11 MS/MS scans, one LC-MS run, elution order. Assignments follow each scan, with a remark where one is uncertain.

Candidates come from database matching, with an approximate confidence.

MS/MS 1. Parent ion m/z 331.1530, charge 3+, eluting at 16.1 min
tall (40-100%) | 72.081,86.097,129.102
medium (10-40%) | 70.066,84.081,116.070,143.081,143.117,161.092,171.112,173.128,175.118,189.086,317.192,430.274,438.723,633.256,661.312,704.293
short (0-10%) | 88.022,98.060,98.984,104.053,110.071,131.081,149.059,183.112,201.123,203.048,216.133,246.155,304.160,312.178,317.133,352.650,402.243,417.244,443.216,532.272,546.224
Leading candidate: STVASCMHR 99%
Chemical formula: C38H66N14O13S2 | Protein: Calcium/calmodulin-dependent protein kinase type II subunit alpha (CAMK2A, Q9UQM7) | Location: 275-283
Matched peaks:
y1: 175.118
y2: 312.178
y3: 443.216
y4: 546.224
y5: 633.256
y5^2+: 317.133
y6: 704.293
y6^2+: 352.650
b2: 189.086
a2: 161.092
imm V: 72.081
imm M: 104.053
imm H: 110.071

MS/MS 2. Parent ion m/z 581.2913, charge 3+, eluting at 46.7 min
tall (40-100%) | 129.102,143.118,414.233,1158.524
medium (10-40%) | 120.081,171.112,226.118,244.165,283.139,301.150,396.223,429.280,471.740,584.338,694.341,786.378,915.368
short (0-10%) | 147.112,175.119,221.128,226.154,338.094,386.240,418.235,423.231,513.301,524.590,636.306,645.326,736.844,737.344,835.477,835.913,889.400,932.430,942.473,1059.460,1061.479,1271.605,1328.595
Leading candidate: KPEPGLFC[+71.0371]C[+71.0371]ARYSK as its M+1 isotope 25%; PPDTPRPVM[+15.9949]TDQFPK 5%; none of these 70%
Matched peaks (first sequence):
y1: 147.112
b2: 226.154
y1-18: 129.102
y10-18: 1271.605
y10-18^2+: 636.306
imm F: 120.081

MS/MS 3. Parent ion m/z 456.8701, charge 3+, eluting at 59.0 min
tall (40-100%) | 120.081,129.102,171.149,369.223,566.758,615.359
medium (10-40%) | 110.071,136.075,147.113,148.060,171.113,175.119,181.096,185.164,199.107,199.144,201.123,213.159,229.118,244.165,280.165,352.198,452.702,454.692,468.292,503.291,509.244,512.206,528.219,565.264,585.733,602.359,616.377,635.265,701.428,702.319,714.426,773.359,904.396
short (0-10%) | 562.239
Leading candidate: VVDLMAHMASKE with a calcium ion in place of two protons (+37.947 Da) (unlocalised) 90%
Protein: Glyceraldehyde-3-phosphate dehydrogenase (GAPDH, P04406) | Location: 324-335
Matched peaks:
y1: 148.060
y5: 565.264
y6: 702.319
y7: 773.359
y8: 904.396
y8^2+: 452.702
y9^2+: 509.244
y10^2+: 585.733
y11^2+: 635.265
b2: 199.144
a2: 171.149
imm H: 110.071

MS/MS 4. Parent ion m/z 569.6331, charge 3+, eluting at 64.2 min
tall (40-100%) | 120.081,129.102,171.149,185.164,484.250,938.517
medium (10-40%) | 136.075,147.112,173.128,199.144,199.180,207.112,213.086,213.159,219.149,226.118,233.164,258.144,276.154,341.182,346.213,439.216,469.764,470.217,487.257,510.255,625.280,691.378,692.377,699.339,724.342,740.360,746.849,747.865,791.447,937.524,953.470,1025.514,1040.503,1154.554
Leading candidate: VLPDKETSLVDAYEK 99%
Chemical formula: C76H123N17O27 | Protein: Dihydropyrimidinase-related protein 5 (DPYSL5, Q9BPU6) | Location: 101-115
Matched peaks:
y1: 147.112
y2: 276.154
y3: 439.216
y4: 510.255
y5: 625.280
y6: 724.342
y9: 1025.514
y10: 1154.554
y12^2+: 699.339
y13^2+: 747.865
b2: 213.159
y1-18: 129.102
y2-18: 258.144
a2: 185.164
internal-PDK: 341.182
imm Y: 136.075

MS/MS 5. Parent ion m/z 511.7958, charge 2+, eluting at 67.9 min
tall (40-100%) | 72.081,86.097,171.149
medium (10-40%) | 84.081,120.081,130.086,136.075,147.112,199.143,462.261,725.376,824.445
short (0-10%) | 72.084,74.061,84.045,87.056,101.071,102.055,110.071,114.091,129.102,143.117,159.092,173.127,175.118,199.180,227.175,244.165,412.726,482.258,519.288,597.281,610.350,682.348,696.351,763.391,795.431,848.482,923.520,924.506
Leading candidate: VVVDALSGLK and a sodium ion in place of a proton (+21.982 Da), position not fixed by the fragments 90%
Protein: Creatine kinase U-type, mitochondrial (CKMT1A, P12532) | Location: 190-199
Matched peaks:
y1: 147.112
y7: 725.376
y8: 824.445
y8^2+: 412.726
y9: 923.520
y9^2+: 462.261
b2: 199.143
b8: 763.391
y1-18: 129.102
y1-17: 130.086
a2: 171.149
imm V: 72.081
imm K-17: 84.081
imm L/I: 86.097

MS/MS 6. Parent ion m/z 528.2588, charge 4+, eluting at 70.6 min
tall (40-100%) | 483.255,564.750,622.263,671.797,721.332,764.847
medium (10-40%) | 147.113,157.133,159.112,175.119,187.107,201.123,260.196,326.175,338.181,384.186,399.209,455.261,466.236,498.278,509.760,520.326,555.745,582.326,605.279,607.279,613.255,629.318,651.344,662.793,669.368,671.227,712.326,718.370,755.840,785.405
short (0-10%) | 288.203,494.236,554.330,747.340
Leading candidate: ELAQQVQQVADDYGKC[+71.0371]SR as its M+1 isotope 25%; M[+15.9949]RHQQTERQDPSQPLSR 5%; none of these 70%
Matched peaks (first sequence):
y1: 175.119
b6: 669.368
y6-17^2+: 384.186
y12-17^2+: 712.326
b6-18: 651.344

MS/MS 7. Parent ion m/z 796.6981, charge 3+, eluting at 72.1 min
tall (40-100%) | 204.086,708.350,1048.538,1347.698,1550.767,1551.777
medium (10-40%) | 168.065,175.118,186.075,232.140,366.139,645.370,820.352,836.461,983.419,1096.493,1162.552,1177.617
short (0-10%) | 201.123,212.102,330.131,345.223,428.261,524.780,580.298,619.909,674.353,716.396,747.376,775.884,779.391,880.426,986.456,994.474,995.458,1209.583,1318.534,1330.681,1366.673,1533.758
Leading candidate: EAEVVLC[+71.0371]GGTESM[+15.9949]SQAPYC[+71.0371]VR as its M+1 isotope 75%; none of these 25%
Matched peaks:
y1: 175.118
y5: 708.350
y6: 779.391
y8: 994.474
b3: 330.131

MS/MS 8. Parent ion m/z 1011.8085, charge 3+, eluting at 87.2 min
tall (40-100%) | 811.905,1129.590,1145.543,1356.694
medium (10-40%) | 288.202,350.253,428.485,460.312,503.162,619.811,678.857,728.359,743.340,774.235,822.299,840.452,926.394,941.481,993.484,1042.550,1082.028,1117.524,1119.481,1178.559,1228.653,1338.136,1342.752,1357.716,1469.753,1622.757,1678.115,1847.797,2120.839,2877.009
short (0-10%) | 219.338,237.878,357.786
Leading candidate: VGDSPC[+71.0371]LGAGGYADN[+0.9840]DIGAVSTTGHGESILK 75%; none of these 25%
Matched peaks:
y4: 460.312
y8: 840.452
y10: 1042.550
y11: 1129.590
y12: 1228.653
y14: 1356.694
y14^2+: 678.857
y22^2+: 1082.028
y23^2+: 1117.524
y27^2+: 1338.136
b7: 743.340

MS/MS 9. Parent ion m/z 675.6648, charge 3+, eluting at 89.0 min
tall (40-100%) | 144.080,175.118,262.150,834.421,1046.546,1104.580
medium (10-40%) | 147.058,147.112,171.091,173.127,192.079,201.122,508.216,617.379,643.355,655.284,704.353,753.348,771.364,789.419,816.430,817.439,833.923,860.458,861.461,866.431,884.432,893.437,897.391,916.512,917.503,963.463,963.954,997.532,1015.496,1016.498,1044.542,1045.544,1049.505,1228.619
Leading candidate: VN[+0.9840]GSPVDNHPFAGDVVFPR 80%; VNGSPVDN[+0.9840]HPFAGDVVFPR 5%
Protein: Neural cell adhesion molecule L1-like protein (CHL1, O00533) | Location: 366-384
Matched peaks (first sequence):
y1: 175.118
y5: 617.379
y7: 789.419
y8: 860.458
y10: 1104.580
y15^2+: 833.923
y18^2+: 963.463
y15^2+ 13C: 834.421

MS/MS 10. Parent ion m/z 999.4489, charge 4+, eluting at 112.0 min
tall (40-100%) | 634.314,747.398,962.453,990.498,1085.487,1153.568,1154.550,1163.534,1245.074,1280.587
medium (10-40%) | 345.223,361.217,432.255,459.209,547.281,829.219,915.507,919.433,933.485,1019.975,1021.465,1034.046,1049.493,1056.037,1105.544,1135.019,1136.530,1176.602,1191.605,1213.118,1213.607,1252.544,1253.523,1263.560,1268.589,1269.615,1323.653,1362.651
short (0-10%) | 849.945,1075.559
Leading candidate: LSGNM[+15.9949]FSTGSGNTYAYGVMDSGYRPNLSPEEAYDLGR as its M+2 isotope 70%; LSGN[+0.9840]M[+15.9949]FSTGSGNTYAYGVMDSGYRPNLSPEEAYDLGR as its M+1 isotope 10%; LSGNM[+15.9949]FSTGSGN[+0.9840]TYAYGVMDSGYRPNLSPEEAYDLGR as its M+1 isotope 10%
Protein: Proteasome subunit beta type-8 (PSMB8, P28062) | Location: 193-229
Matched peaks (first sequence):
y3: 345.223
y9: 1049.493
y10: 1136.530
y17^2+: 962.453
y18^2+: 1019.975
y19^2+: 1085.487
y20^2+: 1135.019
y21^2+: 1163.534
y22^2+: 1245.074
y23^2+: 1280.587
y21-18^2+: 1154.550
b13-18: 1252.544
b13-17: 1253.523

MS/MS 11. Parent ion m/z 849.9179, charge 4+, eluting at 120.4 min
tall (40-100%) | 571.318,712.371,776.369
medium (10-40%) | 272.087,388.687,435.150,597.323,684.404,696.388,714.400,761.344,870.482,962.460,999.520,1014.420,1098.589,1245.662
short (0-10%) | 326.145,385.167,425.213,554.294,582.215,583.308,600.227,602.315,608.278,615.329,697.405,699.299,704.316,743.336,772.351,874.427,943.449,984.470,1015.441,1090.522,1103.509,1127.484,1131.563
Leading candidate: ATLTDLVPGTEYGVGISAVMN[+0.9840]SQQSVPATM[+15.9949]NAR as its M+1 isotope 35%; ATLTDLVPGTEYGVGISAVMNSQQSVPATM[+15.9949]NAR as its M+2 isotope 15%; ATLTDLVPGTEYGVGISAVMNSQ[+0.9840]QSVPATM[+15.9949]NAR as its M+1 isotope 10%; none of these 40%
Matched peaks (first sequence):
y5: 608.278
y7: 776.369
y7^2+: 388.687
y9: 962.460
y10: 1090.522
b6: 615.329
b7: 714.400
y7-64: 712.371
b6-18: 597.323
b7-18: 696.388
internal-PGTE: 385.167

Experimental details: The sample material stems from Homo sapiens. Brain homogenised, sarkosyl-insoluble fraction isolated, FASP digestion with trypsin, C18 desalting; nanoLC (120 min gradient, C18) on Q Exactive, label-free DDA with HCD. Proteins were proteolysed with trypsin. Instrument used: Q Exactive HF. Fragmentation used: HCD.